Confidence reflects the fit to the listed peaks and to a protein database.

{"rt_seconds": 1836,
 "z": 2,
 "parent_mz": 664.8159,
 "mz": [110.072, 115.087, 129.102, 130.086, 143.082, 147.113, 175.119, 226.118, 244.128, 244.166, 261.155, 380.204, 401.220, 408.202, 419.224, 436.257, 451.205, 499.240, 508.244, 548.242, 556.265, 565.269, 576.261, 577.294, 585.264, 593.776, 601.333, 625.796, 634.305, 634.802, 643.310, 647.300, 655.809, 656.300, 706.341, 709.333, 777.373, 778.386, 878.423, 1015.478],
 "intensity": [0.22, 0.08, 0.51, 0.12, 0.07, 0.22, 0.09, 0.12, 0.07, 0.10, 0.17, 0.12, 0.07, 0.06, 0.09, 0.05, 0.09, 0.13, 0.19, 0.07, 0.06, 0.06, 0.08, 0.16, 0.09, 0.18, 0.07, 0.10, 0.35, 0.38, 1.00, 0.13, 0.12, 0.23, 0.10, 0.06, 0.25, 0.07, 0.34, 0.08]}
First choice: [Carbamyl]-VGNHTAEGTGTNK
Assignment confidence: 0.99
Other possibilities: none
Elemental formula: C52H85N19O22
Calculated monoisotopic mass: 1327.6117 Da
Source protein: Double-stranded RNA-binding protein Staufen homolog 1 (STAU1, O95793)
Protein positions: 325-337
Neutral mass: 1327.617 Da
Marked peaks:
y1+ 147.113
y2+ 261.155
y4+ 419.224
y6+ 577.294
y7+ 706.341
y8+ 777.373
y9+ 878.423
y10+ 1015.478
y10++ 508.244
y11++ 565.269
y12++ 593.776
b1+ 143.082
b4+ 451.205
y1-H2O+ 129.102
y1-NH3+ 130.086
y2-NH3+ 244.128
y10-H2O++ 499.240
y11-H2O++ 556.265
y12-NH3++ 585.264
a1+ 115.087
parent-H2O++ 655.809
parent-NH3++ 656.300
immonium H 110.072

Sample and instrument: The biological source of the sample is Homo sapiens. The sample: material: cell line; strain: KURAMOCHI. The peptides result from digestion with trypsin. Method used for fragmentation: HCD.